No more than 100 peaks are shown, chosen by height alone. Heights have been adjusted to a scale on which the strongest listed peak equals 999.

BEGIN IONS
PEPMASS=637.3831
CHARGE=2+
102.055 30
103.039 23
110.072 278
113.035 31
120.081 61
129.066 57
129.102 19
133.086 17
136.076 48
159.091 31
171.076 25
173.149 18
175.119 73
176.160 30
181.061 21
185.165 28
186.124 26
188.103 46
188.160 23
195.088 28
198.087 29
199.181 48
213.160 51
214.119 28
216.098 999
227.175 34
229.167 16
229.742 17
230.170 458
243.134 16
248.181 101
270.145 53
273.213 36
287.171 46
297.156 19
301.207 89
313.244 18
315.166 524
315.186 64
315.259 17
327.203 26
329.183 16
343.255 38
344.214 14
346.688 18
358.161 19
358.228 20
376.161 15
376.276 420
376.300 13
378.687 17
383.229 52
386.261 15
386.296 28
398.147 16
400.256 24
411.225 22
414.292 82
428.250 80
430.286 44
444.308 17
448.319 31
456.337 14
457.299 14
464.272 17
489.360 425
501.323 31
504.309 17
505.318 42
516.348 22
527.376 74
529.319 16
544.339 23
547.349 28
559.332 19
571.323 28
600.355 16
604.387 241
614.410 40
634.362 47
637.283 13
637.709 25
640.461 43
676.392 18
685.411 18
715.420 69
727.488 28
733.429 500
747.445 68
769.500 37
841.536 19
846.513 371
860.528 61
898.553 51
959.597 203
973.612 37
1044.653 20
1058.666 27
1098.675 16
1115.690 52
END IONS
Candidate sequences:
* TNVLIEDLK[TMT6plex] 0.99
Calculated mass: 1272.7492 Da | Explained intensity: 65% | Bonds covered: 7 of 8 | Precursor neutral mass: 1272.752 Da
Ions assigned:
376.276 → y1 +K[TMT6plex]
489.360 → y2 +L
604.387 → y3 +D
733.429 → y4 +E
846.513 → y5 +I
959.597 → y6 +L
1058.666 → y7 +V
216.098 → b2 +TN
315.166 → b3 +V
428.250 → b4 +L
715.420 → y4-H2O
198.087 → b2-H2O
297.156 → b3-H2O
411.225 → b4-NH3
188.103 → a2
287.171 → a3
400.256 → a4
185.165 → int VL-CO
186.124 → int NV-CO
199.181 → int LI-CO
213.160 → int VL
214.119 → int NV
227.175 → int LI
243.134 → int IE
327.203 → int NVL
358.161 → int IED
102.055 → E immonium
230.170 → tag ion

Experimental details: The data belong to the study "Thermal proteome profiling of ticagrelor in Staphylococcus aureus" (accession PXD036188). The biological source of the sample is Staphylococcus aureus. Recorded for this sample: tmt mix: ticagrelor doses and temperatures (2D thermal proteome profiling). Protein cleavage by trypsin. The peptides were measured on Q Exactive.